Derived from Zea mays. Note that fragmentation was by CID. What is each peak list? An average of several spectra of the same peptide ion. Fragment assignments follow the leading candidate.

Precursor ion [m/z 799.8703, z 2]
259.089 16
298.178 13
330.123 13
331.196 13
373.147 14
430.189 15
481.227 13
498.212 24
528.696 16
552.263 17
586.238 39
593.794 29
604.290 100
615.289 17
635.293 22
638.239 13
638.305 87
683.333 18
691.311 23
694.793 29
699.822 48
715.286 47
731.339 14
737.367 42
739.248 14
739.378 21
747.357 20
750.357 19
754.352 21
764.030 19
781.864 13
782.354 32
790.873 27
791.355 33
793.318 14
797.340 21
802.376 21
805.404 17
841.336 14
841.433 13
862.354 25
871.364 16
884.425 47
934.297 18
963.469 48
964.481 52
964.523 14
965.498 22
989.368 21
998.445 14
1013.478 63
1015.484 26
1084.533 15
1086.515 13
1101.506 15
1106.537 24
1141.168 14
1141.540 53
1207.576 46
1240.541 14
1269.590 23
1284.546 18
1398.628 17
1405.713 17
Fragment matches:
638.305	y6
737.367	y7 +V
884.425	y8 +F
1013.478	y9 +E
1084.533	y10 +A
1141.540	y11 +G
1269.590	y12 +Q
635.293	y12^2
1398.628	y13 +E
699.822	y13^2
330.123	b3 +AEE
586.238	b6 +QGA
715.286	b7 +E
862.354	b8 +F
691.311	y13-NH3^2
791.355	parent-NH3^2
Assignment: AEEQGAEFVSFDAAK [0.99]
Molecular formula: C70H103N17O26 | Stretches of unproven order: A1-E2, S10-K15